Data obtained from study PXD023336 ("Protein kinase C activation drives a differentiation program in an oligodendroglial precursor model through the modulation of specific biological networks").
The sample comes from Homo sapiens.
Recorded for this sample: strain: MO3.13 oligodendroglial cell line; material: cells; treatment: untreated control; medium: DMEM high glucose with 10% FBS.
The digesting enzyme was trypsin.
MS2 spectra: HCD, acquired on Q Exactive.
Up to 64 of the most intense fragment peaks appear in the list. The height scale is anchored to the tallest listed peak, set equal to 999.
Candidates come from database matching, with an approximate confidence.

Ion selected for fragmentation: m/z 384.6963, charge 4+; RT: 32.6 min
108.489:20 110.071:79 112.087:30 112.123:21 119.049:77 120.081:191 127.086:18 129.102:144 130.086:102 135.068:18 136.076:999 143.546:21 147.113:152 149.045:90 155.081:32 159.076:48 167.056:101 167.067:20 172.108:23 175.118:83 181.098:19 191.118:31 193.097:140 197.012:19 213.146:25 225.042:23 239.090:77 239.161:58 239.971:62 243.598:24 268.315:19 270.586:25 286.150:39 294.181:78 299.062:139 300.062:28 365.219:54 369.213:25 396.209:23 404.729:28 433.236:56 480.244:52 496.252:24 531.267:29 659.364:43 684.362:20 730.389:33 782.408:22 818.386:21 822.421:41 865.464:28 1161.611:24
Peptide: YKRPGYGAYDAFK
Confidence: good
Next best: nothing close
Molecular formula: C73H102N18O19 | Theoretical neutral mass: 1534.7569 Da | Intensity explained: 53% | Backbone bonds with an ion: 5 of 12 | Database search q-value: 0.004 | Source protein: Eukaryotic translation initiation factor 2 subunit 1 (EIF2S1, P05198) | Location: 142-154 | Protein's organism: Homo sapiens | Order not shown by the fragments: Y1-G7, A8-Y9
Peaks accounted for:
108.489 20 none
110.071 79 none
112.087 30 Imm-R-NH3
112.123 21 none
119.049 77 none
120.081 191 Imm-F
127.086 18 internal PG-CO
129.102 144 y1-H2O
130.086 102 y1-NH3
135.068 18 none
136.076 999 Imm-Y
143.546 21 none
147.113 152 y1
149.045 90 none
155.081 32 internal PG
159.076 48 none
167.056 101 none
167.067 20 none
172.108 23 none
175.118 83 none
181.098 19 none
191.118 31 none
193.097 140 none
197.012 19 none
213.146 25 none
225.042 23 none
239.090 77 none
239.161 58 none
239.971 62 none
243.598 24 none
268.315 19 none
270.586 25 none
286.150 39 none
294.181 78 y2
299.062 139 none
300.062 28 none
365.219 54 y3
369.213 25 none
396.209 23 none
404.729 28 none
433.236 56 none
480.244 52 y4
496.252 24 none
531.267 29 none
659.364 43 none
684.362 20 none
730.389 33 none
782.408 22 none
818.386 21 none
822.421 41 b7
865.464 28 none
1161.611 24 none